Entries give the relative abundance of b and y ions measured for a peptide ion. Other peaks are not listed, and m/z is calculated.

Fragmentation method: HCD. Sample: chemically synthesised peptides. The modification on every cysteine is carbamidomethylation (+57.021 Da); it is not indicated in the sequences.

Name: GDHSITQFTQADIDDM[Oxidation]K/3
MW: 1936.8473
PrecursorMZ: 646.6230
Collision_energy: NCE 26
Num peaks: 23
147.113 21 y1
294.148 30 y2
370.172 5 b7^2+
409.175 20 y3
412.179 3 y7^2+
443.706 8 b8^2+
494.230 17 b9^2+
524.202 47 y4
526.732 6 y9^2+
558.259 15 b10^2+
593.778 7 b11^2+
611.278 3 b6
637.286 43 y5
651.291 10 b12^2+
739.337 22 b7
752.313 84 y6
823.350 100 y7
886.405 19 b8
951.409 13 y8
987.453 7 b9
1052.456 7 y9
1115.512 5 b10
1301.576 3 b12

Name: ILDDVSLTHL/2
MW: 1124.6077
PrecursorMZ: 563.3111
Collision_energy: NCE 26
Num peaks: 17
132.102 1 y1
227.175 27 b2
269.161 9 y2
342.202 6 b3
370.208 6 y3
457.229 6 b4
483.293 4 y4
497.764 2 b9^2+
506.769 4 y9^2+
556.298 2 b5
570.325 21 y5
643.330 1 b6
669.393 9 y6
784.420 14 y7
899.447 100 y8
994.520 2 b9
1012.531 24 y9

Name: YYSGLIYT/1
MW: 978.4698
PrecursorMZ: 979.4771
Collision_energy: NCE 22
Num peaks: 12
120.066 1 y1
283.129 6 y2
327.134 4 b2
396.213 4 y3
414.166 3 b3
471.187 6 b4
509.297 2 y4
584.271 81 b5
653.350 9 y6
697.356 100 b6
816.414 1 y7
860.419 30 b7